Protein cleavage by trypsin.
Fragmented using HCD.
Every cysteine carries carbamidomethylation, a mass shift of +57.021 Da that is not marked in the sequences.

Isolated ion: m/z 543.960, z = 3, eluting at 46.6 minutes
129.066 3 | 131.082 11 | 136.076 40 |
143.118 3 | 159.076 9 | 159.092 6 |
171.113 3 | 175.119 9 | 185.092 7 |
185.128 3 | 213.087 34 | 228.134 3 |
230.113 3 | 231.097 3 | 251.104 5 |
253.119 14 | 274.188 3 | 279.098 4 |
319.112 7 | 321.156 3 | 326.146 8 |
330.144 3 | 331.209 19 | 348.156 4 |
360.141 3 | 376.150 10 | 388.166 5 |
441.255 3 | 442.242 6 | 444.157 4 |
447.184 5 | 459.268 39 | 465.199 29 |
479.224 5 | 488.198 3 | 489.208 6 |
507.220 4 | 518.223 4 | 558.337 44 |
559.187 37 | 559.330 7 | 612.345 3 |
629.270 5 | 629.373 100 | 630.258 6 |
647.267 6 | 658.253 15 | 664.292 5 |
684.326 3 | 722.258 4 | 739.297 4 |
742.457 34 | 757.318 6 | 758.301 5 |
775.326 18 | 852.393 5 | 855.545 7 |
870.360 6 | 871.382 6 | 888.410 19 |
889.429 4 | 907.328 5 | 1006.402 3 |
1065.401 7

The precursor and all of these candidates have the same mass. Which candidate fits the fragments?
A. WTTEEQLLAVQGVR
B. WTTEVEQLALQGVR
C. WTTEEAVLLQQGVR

Choice A (WTTEEQLLAVQGVR). Matched b and y ions: 12 for A, 5 for B and 6 for C.

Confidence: near certain
Peak labels:
  143.118 internal AV-CO
  159.092 imm W
  171.113 internal AV
  175.119 y1
  185.128 internal LA
  213.087 internal TE-H2O
  228.134 internal VQ
  231.097 internal TE
  274.188 y2
  331.209 y3
  360.141 internal TEE
  441.255 y4-H2O
  442.242 y4-NH3
  459.268 y4
  488.198 internal TEEQ
  518.223 b4
  558.337 y5
  612.345 y6-NH3
  629.373 y6
  647.267 b5
  742.457 y7
  757.318 b6-H2O
  758.301 b6-NH3
  775.326 b6
  855.545 y8
  871.382 b7-NH3
  888.410 b7